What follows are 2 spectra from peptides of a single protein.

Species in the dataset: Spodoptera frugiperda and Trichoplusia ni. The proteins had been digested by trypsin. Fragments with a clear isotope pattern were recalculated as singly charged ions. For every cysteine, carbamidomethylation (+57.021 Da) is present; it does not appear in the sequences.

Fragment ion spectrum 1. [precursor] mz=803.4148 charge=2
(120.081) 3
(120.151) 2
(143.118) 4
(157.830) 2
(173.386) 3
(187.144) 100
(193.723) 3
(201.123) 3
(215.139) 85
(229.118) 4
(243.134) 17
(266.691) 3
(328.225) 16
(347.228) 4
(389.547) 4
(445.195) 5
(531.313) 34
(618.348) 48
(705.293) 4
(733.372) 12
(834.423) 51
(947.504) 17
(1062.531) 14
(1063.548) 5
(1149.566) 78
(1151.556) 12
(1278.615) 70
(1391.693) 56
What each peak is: 187.144 = a2 | 201.123 = internal SL | 215.139 = b2 | 229.118 = internal DL | 243.134 = internal IE | 328.225 = b3 | 347.228 = y3 | 445.195 = internal IESD | 531.313 = y5 | 618.348 = y6 | 733.372 = y7 | 834.423 = y8 | 947.504 = y9 | 1062.531 = y10 | 1149.566 = y11 | 1278.615 = y12 | 1391.693 = y13
Best hit: TIIESDLTDSPSSLK
Probability correct: 99%

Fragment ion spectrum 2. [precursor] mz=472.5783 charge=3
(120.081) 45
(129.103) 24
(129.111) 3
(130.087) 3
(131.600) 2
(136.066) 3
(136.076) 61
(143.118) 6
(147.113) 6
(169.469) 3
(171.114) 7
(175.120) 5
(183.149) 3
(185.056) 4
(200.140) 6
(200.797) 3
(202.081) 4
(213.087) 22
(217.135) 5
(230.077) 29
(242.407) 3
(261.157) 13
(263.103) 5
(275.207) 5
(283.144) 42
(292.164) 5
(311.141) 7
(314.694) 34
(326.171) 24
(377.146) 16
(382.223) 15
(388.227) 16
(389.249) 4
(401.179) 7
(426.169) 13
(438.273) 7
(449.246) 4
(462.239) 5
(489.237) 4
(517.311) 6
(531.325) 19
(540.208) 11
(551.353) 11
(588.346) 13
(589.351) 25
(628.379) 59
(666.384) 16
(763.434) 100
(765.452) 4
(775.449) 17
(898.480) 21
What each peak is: 120.081 = imm. F | 129.103 = y1-18 | 130.087 = y1-17 | 136.076 = imm. Y | 147.113 = y1 | 202.081 = internal DN-28 | 213.087 = internal PD | 230.077 = internal DN | 263.103 = internal FD | 275.207 = y2 | 283.144 = a2 | 292.164 = internal YK | 311.141 = b2 | 326.171 = internal IPD | 377.146 = internal FDN | 382.223 = y6^2 | 426.169 = b3 | 438.273 = y3 | 489.237 = internal PDLY | 540.208 = b4 | 551.353 = y4 | 666.384 = y5 | 763.434 = y6
Best hit: YFDNIPDLYKK
Probability correct: 99%

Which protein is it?
Uncharacterized protein LOC113494853 isoform X1 (LOC113494853, A0A7E5VLK9, Trichoplusia ni).

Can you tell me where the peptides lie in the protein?
TIIESDLTDSPSSLK (185-199), YFDNIPDLYKK (455-465).

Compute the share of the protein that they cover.
The covered part amounts to 26 of 1053 residues (2%).